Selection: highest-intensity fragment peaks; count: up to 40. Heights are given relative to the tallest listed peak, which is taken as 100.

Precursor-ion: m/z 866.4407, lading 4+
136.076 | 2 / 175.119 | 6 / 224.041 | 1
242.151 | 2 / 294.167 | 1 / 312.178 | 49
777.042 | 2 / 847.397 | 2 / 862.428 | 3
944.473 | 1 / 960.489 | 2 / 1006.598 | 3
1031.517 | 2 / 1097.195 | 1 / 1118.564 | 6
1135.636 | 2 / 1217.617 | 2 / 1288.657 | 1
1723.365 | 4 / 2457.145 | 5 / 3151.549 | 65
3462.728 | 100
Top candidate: IQLRPVAIDEERFENRPMMYIALSYDHR [60%]
Precursor neutral mass: 3461.734 Da
What each peak is: [(136.076, "Y immonium"), (175.119, "y1"), (242.151, "b2"), (294.167, "y2-18"), (312.178, "y2"), (1006.598, "b9"), (1135.636, "b10"), (2457.145, "y19"), (3151.549, "b26"), (3462.728, "prec")]

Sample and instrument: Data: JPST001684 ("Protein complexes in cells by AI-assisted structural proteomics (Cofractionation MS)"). In terms of species, the sample is from Bacillus subtilis subsp. subtilis str. 168. Conditions of this sample: strain: 168. The peptides come from proteins digested with trypsin. MS used: Q Exactive.